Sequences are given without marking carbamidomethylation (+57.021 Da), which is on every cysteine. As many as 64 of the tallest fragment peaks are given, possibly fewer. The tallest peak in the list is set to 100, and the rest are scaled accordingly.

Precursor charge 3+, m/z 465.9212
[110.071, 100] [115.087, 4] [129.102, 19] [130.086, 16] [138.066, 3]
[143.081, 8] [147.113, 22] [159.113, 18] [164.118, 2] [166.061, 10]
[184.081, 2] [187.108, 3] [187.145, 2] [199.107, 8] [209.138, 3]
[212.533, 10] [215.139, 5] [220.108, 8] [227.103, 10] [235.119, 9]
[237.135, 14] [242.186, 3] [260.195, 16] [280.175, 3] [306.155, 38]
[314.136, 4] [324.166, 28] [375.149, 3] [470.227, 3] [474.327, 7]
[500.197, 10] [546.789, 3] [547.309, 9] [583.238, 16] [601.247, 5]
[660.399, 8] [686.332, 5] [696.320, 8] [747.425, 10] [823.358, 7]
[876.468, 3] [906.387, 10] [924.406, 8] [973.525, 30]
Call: VSVHPESGETILK
Chance of being right: 0.98
Also possible: nothing close
Modified residues: none
Theoretical neutral mass: 1394.7405 Da
Explained intensity: 77%
Backbone bonds with an ion: 9 of 12
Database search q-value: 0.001
From protein: Elongation factor G (fusA, N0B7G1)
Order not shown by the fragments: V1-S2, V3-H4, G8-E9
Fragment annotation:
imm H: 110.071
y1-18: 129.102
y1-17: 130.086
y1: 147.113
a2: 159.113
b2: 187.108
y3(2+): 187.145
internal-PE-28: 199.107
internal-VH-28: 209.138
internal-TI: 215.139
internal-PE: 227.103
internal-HP: 235.119
internal-VH: 237.135
y2-18: 242.186
y2: 260.195
internal-SVH-18: 306.155
internal-PES: 314.136
internal-SVH: 324.166
internal-SGET: 375.149
y4: 474.327
internal-PESGE: 500.197
y10-18(2+): 546.789
internal-PESGET: 601.247
y6: 660.399
y7: 747.425
y8: 876.468
y9: 973.525

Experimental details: This one is from Hyphomicrobium sp. MC8b. Conditions of this sample: strain: MC8b; material: cells; medium: mineral minimal medium; time: exponential phase; genome: PRJEB40967. Proteins were subjected to digestion with trypsin. Recorded on Q Exactive HF.